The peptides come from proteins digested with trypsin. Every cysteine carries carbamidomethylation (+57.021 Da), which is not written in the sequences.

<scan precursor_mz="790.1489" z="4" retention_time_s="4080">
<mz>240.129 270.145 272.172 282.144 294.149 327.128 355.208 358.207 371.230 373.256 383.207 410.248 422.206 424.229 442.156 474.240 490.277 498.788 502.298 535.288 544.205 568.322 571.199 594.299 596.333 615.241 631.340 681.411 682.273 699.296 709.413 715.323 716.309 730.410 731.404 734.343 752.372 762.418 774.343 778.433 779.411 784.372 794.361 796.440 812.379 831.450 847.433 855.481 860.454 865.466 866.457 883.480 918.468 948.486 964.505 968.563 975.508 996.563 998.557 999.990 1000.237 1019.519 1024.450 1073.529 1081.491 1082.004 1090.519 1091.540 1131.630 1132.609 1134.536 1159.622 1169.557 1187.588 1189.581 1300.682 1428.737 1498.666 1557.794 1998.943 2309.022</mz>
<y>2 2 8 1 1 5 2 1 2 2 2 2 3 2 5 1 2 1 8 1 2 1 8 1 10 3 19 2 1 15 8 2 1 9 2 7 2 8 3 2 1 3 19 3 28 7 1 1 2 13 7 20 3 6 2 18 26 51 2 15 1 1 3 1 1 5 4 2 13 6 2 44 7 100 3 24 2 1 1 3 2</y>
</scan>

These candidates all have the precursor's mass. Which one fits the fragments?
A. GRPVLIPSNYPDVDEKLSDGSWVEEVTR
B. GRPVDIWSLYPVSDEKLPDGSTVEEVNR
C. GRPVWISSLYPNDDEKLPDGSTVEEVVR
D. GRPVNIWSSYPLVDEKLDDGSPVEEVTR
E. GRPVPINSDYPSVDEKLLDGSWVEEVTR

Best fit: C
Matched b and y ions by option: 3 for A, 1 for B, 23 for C, 1 for D and 2 for E.

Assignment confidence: 0.99
What each peak is: 1187.588 -> y11+; 996.563 -> b9+; 1159.622 -> b10+; 975.508 -> y9+; 1300.682 -> y12+; 883.480 -> b8+; 631.340 -> y5+; 968.563 -> a9+; 999.990 -> y18++; 699.296 -> PNDDEK internal; 865.466 -> b8-H2O+; 1131.630 -> a10+; 596.333 -> b5+; 730.410 -> y6+; 502.298 -> y4+; 709.413 -> b6+; 571.199 -> PNDDE internal; 831.450 -> y7+; 1169.557 -> y11-H2O+; 866.457 -> b8-NH3+; 442.156 -> PNDD internal; 327.128 -> PND internal; 1090.519 -> y10+; 1998.943 -> y18+; 796.440 -> b7+; 778.433 -> b7-H2O+; 373.256 -> y3+; 371.230 -> EKL internal; 383.207 -> PVW internal; 410.248 -> b4+; 490.277 -> b9-NH3++; 355.208 -> b6++; 1073.529 -> y10-NH3+; 855.481 -> a8+; 594.299 -> y11++; 1557.794 -> y14+; 498.788 -> b9++; 779.411 -> y14++